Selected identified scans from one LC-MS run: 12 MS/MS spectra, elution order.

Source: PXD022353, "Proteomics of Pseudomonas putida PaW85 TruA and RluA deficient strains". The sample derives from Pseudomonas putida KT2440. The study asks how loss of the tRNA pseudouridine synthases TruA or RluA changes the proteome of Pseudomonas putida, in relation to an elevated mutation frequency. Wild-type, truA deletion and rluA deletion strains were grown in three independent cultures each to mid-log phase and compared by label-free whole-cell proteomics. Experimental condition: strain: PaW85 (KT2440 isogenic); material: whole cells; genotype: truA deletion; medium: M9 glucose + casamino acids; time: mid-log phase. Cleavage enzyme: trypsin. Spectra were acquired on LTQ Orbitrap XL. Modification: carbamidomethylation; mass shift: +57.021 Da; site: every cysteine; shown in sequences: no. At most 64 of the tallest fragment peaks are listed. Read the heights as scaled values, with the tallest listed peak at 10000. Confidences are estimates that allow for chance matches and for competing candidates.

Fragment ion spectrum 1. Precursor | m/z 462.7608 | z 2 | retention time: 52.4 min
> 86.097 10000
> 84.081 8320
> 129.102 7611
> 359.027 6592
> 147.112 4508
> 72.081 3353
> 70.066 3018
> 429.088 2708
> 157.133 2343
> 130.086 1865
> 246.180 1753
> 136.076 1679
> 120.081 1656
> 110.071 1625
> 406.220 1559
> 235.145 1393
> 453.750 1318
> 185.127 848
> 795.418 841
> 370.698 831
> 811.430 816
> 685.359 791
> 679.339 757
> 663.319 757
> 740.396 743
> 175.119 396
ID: LADHIEVK
Reliability: near certain
Chemical formula: C41H69N11O13
Monoisotopic mass: 923.5076 Da
Mass error: -0.6 ppm
Neutral mass: 923.507 Da
Peak assignments: 72.081 = imm(V), 84.081 = imm(K-NH3), 86.097 = imm(L/I), 110.071 = imm(H), 129.102 = y1-H2O, 130.086 = y1-NH3, 147.112 = y1, 157.133 = a2, 185.127 = b2, 246.180 = y2, 370.698 = y6^2, 406.220 = y7^2, 453.750 = precursor-H2O^2, 679.339 = b6, 740.396 = y6, 811.430 = y7

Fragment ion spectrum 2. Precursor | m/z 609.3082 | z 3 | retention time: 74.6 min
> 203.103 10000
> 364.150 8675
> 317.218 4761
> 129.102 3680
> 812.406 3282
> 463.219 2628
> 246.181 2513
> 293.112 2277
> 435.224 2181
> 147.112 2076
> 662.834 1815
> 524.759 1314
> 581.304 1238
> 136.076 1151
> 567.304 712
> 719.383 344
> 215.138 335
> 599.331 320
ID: KLASSETHGHIYLADPS
Reliability: very likely
Chemical formula: C80H124N22O27
Monoisotopic mass: 1824.9006 Da
Mass error: +1.2 ppm
Neutral mass: 1824.903 Da
Peak assignments: 136.076 = imm(Y), 203.103 = y2, 463.219 = int. YLAD, 524.759 = b10^2, 581.304 = b11^2, 662.834 = b12^2, 719.383 = b13^2, 812.406 = b15^2

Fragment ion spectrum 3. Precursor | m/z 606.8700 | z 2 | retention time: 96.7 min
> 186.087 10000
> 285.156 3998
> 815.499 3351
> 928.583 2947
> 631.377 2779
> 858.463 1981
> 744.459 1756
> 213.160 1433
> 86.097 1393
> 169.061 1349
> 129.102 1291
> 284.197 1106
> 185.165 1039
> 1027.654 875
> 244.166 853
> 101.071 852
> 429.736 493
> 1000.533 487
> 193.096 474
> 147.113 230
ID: GQVLAIGGLKEK
Reliability: near certain
Chemical formula: C54H97N15O16
Monoisotopic mass: 1211.7238 Da
Mass error: +1.4 ppm
Neutral mass: 1211.725 Da
Peak assignments: 86.097 = imm(L/I), 101.071 = imm(Q), 129.102 = y1-H2O, 147.113 = y1, 169.061 = b2-NH3, 185.165 = int. VL-CO, 186.087 = b2, 213.160 = int. VL, 284.197 = int. VLA, 285.156 = b3, 631.377 = y6, 744.459 = y7, 815.499 = y8, 928.583 = y9, 1027.654 = y10

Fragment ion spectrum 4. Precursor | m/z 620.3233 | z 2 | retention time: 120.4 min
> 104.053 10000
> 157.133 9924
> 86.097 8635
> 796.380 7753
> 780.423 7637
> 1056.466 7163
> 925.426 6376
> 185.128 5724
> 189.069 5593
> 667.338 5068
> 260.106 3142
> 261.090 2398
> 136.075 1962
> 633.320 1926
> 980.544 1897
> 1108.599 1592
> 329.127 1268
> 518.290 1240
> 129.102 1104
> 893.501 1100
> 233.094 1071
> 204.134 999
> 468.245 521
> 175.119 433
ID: MGASILAQTYGK
Reliability: near certain
Chemical formula: C54H90N14O17S
Monoisotopic mass: 1238.6329 Da
Mass error: -0.7 ppm
Neutral mass: 1238.632 Da
Peak assignments: 86.097 = imm(L/I), 104.053 = imm(M), 129.102 = y1-H2O, 136.075 = imm(Y), 189.069 = b2, 204.134 = y2, 260.106 = b3, 329.127 = b4-H2O, 468.245 = y4, 667.338 = y6, 780.423 = y7, 893.501 = y8, 980.544 = y9, 1108.599 = y11
Further peaks fit a co-eluting peptide: ALMEYDETLR, 2+, precursor 620.80. Ions: 175.119 = y1, 185.128 = b2, 518.290 = y4, 633.320 = y5, 796.380 = y6, 925.426 = y7, 1056.466 = y8

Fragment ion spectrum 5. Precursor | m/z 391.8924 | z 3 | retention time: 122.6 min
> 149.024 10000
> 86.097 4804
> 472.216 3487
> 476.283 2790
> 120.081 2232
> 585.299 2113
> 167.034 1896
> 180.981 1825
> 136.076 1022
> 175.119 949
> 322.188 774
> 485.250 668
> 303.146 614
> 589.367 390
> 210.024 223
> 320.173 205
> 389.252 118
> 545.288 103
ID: RAEDLLSTLR
Reliability: near certain
Chemical formula: C49H88N16O17
Monoisotopic mass: 1172.6513 Da
Mass error: +3.4 ppm
Neutral mass: 1172.655 Da
Peak assignments: 86.097 = imm(L/I), 175.119 = y1, 389.252 = y3, 472.216 = b4, 476.283 = y4, 585.299 = b5, 589.367 = y5

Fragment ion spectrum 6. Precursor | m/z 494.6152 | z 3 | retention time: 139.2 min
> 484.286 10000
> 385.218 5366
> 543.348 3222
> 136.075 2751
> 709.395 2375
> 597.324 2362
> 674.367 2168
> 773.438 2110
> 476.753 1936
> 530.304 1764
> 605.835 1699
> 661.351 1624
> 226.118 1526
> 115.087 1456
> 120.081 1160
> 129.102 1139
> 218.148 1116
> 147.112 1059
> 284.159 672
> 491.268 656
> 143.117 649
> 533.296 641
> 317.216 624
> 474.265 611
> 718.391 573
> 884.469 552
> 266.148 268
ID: RIDVPQVEDIVAK
Reliability: near certain
Chemical formula: C65H112N18O21
Monoisotopic mass: 1480.8249 Da
Mass error: -0.8 ppm
Neutral mass: 1480.824 Da
Peak assignments: 129.102 = y1-H2O, 147.112 = y1, 218.148 = y2, 226.118 = int. PQ, 317.216 = y3, 385.218 = b3, 484.286 = b4, 491.268 = y9-NH3^2, 674.367 = y6, 709.395 = b6, 773.438 = y7, 884.469 = y8-NH3

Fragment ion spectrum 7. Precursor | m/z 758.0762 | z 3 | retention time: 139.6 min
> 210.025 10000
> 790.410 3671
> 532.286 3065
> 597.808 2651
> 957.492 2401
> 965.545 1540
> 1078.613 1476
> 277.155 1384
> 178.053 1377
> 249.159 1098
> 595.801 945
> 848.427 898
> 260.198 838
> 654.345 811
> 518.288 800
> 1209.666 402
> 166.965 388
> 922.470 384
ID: ELKRGNEVHMLTTGEFAVLK
Reliability: very likely
Chemical formula: C100H166N28O30S
Monoisotopic mass: 2271.2045 Da
Mass error: +1.0 ppm
Neutral mass: 2271.207 Da
Peak assignments: 260.198 = y2, 532.286 = b9^2, 597.808 = b10^2, 654.345 = b11^2, 848.427 = b15^2, 957.492 = b17^2, 965.545 = y9, 1078.613 = y10, 1209.666 = y11

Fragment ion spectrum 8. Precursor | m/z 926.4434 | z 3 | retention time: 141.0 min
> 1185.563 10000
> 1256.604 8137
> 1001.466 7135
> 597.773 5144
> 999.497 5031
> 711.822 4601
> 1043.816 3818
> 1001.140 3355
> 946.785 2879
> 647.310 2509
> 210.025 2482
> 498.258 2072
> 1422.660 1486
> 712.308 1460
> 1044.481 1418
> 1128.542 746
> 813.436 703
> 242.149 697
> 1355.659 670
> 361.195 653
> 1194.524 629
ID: LQEENGHSAVEVEVAGEGETTLHWR
Reliability: very likely
Chemical formula: C118H181N35O43
Monoisotopic mass: 2776.3052 Da
Mass error: +1.1 ppm
Neutral mass: 2776.308 Da
Peak assignments: 242.149 = b2, 361.195 = y2, 498.258 = y3, 597.773 = b11^2, 647.310 = b12^2, 711.822 = b13^2, 813.436 = y6, 999.497 = y8, 1128.542 = y9, 1185.563 = y10, 1194.524 = b11, 1256.604 = y11, 1355.659 = y12, 1422.660 = b13

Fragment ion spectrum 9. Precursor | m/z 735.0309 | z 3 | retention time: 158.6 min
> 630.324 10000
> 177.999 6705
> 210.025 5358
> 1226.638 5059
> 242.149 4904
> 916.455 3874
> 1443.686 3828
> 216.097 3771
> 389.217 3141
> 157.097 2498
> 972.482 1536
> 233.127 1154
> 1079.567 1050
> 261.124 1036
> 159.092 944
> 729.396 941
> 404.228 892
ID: GVSQPYKPSTWDQVPEWAK
Reliability: very likely
Chemical formula: C102H147N25O30
Monoisotopic mass: 2202.0746 Da
Mass error: -1.7 ppm
Neutral mass: 2202.071 Da
Peak assignments: 157.097 = b2, 159.092 = imm(W), 216.097 = int. SQ, 233.127 = int. PY-CO, 261.124 = int. PY, 389.217 = int. PYK, 404.228 = y3, 630.324 = y5, 729.396 = y6, 916.455 = y15^2, 972.482 = y8, 1443.686 = y12

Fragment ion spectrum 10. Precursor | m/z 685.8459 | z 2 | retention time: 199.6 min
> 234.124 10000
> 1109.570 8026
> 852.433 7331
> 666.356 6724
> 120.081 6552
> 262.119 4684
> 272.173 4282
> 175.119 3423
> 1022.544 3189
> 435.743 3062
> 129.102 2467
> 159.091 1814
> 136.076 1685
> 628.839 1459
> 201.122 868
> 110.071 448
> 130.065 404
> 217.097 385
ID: NFSGLWGFSTVR
Reliability: very likely
Chemical formula: C64H91N17O17
Monoisotopic mass: 1369.6779 Da
Mass error: -0.5 ppm
Neutral mass: 1369.677 Da
Peak assignments: 120.081 = imm(F), 159.091 = imm(W), 175.119 = y1, 201.122 = int. TV, 234.124 = a2, 262.119 = b2, 666.356 = y6, 852.433 = y7, 1022.544 = y9, 1109.570 = y10

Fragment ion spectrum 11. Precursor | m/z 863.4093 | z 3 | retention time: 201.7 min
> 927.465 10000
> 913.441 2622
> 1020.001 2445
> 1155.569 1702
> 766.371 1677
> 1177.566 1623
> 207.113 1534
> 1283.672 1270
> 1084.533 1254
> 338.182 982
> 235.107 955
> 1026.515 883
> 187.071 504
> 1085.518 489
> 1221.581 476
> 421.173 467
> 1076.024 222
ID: FSGEEGQPSASEVKEIFGEIEYR
Reliability: very likely
Chemical formula: C114H170N28O41
Monoisotopic mass: 2587.2078 Da
Mass error: -0.7 ppm
Neutral mass: 2587.206 Da
Peak assignments: 187.071 = int. GE, 207.113 = a2, 235.107 = b2, 338.182 = y2, 421.173 = b4, 766.371 = y6, 913.441 = y7, 927.465 = y16^2, 1020.001 = y18^2, 1026.515 = y8, 1076.024 = y19-NH3^2, 1084.533 = y19^2, 1155.569 = y9, 1177.566 = y21^2, 1283.672 = y10

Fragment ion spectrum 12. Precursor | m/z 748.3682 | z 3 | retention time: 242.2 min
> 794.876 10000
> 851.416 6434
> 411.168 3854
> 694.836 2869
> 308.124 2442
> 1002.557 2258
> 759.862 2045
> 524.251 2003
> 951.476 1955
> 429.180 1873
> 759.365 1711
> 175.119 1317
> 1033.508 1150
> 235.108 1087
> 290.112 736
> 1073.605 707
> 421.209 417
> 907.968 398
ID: (-17.03)-QMVSLLAEYGANRDFSFVGR
Reliability: very likely
Chemical formula: C100H151N27O30S
Monoisotopic mass: 2242.0841 Da
Mass error: -0.6 ppm
Neutral mass: 2242.083 Da
Peak assignments: 175.119 = y1, 235.108 = int. FS, 411.168 = b4-H2O, 429.180 = b4, 524.251 = b5-H2O, 694.836 = y12^2, 759.365 = y13^2, 759.862 = y13^2+i, 794.876 = y14^2, 851.416 = y15^2, 907.968 = y16^2, 951.476 = y17^2